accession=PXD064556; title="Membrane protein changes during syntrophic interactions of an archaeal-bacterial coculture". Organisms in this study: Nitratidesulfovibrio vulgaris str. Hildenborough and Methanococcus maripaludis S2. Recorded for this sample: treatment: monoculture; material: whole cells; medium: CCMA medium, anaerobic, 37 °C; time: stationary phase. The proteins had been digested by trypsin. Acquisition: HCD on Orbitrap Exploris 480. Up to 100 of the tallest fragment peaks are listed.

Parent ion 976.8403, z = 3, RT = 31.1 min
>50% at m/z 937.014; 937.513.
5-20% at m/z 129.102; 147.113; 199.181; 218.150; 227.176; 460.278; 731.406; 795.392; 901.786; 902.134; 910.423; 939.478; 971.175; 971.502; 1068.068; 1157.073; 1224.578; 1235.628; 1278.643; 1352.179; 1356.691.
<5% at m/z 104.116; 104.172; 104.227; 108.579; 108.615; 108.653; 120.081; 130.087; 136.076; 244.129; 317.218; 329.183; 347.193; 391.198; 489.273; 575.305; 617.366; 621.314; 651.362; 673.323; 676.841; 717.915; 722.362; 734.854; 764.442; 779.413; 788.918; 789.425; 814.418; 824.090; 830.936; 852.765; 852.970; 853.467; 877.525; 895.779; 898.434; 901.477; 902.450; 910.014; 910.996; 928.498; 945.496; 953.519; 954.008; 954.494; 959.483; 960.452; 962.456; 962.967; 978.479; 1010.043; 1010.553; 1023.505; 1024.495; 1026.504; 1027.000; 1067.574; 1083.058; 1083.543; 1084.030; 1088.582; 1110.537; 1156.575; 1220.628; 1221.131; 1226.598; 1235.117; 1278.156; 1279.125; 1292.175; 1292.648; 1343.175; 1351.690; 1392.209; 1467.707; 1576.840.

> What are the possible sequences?
ILFDKFLKENNVDKNSIDGYDIEAK
Reliability: 0.99
Alternatives: -

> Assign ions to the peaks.
- y1+, 147.113
- y2+, 218.150
- y3+, 347.193
- y4+, 460.278
- y5+, 575.305
- y7+, 795.392
- y8+, 910.423
- y9+, 1023.505
- y10+, 1110.537
- y11+, 1224.578
- y12++, 676.841
- y13+, 1467.707
- y17++, 962.456
- y18++, 1026.504
- y19++, 1083.058
- y20++, 1156.575
- y21++, 1220.628
- y22++, 1278.156
- y23++, 1351.690
- b2+, 227.176
- b4+, 489.273
- b5+, 617.366
- b6+, 764.442
- b7+, 877.525
- b12++, 731.406
- b13+, 1576.840
- b13++, 788.918
- b14++, 852.970
- b16++, 953.519
- b17++, 1010.043
- b18++, 1067.574
- b21++, 1235.117
- y1-H2O+, 129.102
- y1-NH3+, 130.087
- y3-H2O+, 329.183
- y23-NH3++, 1343.175
- b15-NH3++, 901.477
- b21-NH3++, 1226.598
- a2+, 199.181
- precursor-NH3+++, 971.175
- FDK internal, 391.198
- imm F, 120.081
- imm Y, 136.076
- b13++ isotope, 789.425
- precursor-NH3+++ isotope, 971.502
- b17++ isotope, 1010.553
- b18++ isotope, 1068.068
- y20++ isotope, 1157.073

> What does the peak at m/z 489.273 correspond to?
Ion: b4+. m/z: 489.273. Corresponds to the first 4 residues (ILFD), charge 1+.

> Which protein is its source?
Molybdenum cofactor biosynthesis protein:MoeA N-terminal region, domain I and II:MoeA C-terminal, domain IV (MMP0545, Q6LZS8, Methanococcus maripaludis), residues 512 to 536.

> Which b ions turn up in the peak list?
b2, b4, b5, b6, b7, b12, b13, b14, b16, b17, b18 and b21.